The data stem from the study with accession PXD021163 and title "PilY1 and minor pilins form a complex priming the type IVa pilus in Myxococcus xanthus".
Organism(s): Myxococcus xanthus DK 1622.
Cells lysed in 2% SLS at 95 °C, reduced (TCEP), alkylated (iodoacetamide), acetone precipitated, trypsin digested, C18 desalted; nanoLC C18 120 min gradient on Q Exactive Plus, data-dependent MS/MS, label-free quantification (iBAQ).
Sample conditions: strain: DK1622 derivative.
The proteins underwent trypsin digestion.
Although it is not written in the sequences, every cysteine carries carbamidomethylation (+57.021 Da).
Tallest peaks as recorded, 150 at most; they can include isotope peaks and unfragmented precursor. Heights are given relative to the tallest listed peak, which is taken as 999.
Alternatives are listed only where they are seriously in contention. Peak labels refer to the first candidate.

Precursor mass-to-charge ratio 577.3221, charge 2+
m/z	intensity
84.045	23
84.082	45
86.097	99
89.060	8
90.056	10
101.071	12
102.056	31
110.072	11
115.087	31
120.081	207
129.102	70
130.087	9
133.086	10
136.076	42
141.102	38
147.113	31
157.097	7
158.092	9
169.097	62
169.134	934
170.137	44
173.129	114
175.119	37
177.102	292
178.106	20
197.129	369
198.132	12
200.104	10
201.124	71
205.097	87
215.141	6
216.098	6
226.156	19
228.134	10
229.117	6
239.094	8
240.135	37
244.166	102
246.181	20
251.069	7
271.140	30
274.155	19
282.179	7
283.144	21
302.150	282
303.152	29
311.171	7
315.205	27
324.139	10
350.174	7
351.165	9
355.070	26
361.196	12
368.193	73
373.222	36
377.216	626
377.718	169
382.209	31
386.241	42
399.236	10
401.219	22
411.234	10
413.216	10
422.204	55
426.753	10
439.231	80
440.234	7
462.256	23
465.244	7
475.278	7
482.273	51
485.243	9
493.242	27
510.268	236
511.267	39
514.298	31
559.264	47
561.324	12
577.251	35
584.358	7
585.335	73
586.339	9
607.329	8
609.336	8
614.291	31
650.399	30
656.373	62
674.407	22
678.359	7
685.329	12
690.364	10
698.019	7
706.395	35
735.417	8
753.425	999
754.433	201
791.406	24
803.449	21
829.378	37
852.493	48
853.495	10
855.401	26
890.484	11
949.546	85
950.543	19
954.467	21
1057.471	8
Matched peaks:
| m/z | ion |
|---|---|
| 147.113 | y1 +K |
| 244.166 | y2 +P |
| 315.205 | y3 +A |
| 386.241 | y4 +A |
| 514.298 | y5 +Q |
| 585.335 | y6 +A |
| 656.373 | y7 +A |
| 753.425 | y8 +P |
| 377.216 | y8++ |
| 852.493 | y9 +V |
| 426.753 | y9++ |
| 949.546 | y10 +P |
| 475.278 | y10++ |
| 205.097 | b2 +GF |
| 302.150 | b3 +P |
| 401.219 | b4 +V |
| 129.102 | y1-H2O |
| 130.087 | y1-NH3 |
| 226.156 | y2-H2O |
| 177.102 | a2 |
| 274.155 | a3 |
| 373.222 | a4 |
| 141.102 | internal PA-CO |
| 169.097 | internal PA |
| 169.134 | internal PV-CO |
| 197.129 | internal PV |
| 200.104 | internal AQ |
| 240.135 | internal PAA |
| 271.140 | internal AAQ |
| 368.193 | internal PAAQ |
| 439.231 | internal PAAQA |
| 510.268 | internal PAAQAA |
| 84.045 | immonium Q-NH3 |
| 84.082 | immonium K-NH3 |
| 101.071 | immonium Q |
| 120.081 | immonium F |
| 170.137 | internal PV-CO isotope |
| 178.106 | a2 isotope |
| 198.132 | internal PV isotope |
| 303.152 | b3 isotope |
| 377.718 | y8++ isotope |
| 440.234 | internal PAAQA isotope |
| 511.267 | internal PAAQAA isotope |
| 586.339 | y6 isotope |
| 754.433 | y8 isotope |
| 853.495 | y9 isotope |
| 950.543 | y10 isotope |
Candidate: GFPVPAAQAAPK
Reliability: very high
Could also be: -
Mods: none | Mass error: +0.4 ppm | Explained intensity: 81% | Bond coverage: 10 of 11 | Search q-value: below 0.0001 | Source protein: Peptidyl-dipeptidase Dcp (dcp, Q1DA16) | Protein's organism: Myxococcus xanthus | Neutral mass: 1152.630 Da